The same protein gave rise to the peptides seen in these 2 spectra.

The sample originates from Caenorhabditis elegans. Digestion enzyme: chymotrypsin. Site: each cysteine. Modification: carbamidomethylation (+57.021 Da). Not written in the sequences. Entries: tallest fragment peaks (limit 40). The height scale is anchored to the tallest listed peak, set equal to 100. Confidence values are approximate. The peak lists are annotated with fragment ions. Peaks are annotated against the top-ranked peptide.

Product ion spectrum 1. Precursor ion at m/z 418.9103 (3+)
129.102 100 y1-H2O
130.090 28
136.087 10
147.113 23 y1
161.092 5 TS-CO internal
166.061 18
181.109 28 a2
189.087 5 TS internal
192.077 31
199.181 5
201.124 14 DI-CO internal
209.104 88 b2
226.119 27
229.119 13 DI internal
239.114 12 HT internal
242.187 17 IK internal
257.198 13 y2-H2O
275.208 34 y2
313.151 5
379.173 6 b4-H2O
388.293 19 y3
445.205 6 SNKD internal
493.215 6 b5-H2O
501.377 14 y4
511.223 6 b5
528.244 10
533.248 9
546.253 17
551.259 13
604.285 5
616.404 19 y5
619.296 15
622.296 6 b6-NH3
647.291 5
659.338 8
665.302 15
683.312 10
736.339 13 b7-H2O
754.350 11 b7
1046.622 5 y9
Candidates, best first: {"AHTSNKDIIKK": 0.99}

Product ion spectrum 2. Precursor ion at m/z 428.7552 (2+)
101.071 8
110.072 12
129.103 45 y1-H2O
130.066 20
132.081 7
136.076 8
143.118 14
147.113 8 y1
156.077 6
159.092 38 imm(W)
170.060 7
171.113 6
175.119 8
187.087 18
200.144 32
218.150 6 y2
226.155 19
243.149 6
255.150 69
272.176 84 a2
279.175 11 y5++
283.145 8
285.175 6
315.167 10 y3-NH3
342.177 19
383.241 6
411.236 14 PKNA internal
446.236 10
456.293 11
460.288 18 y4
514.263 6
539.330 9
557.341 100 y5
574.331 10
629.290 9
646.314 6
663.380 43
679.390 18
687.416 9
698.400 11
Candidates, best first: {"WLPKNAK": 0.99}

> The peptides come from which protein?
Protein disulfide-isomerase (pdi-3, G5ED07).

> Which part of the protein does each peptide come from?
AHTSNKDIIKK (179-189), WLPKNAK (440-446).

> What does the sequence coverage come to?
They cover 18 of 488 residues (4%).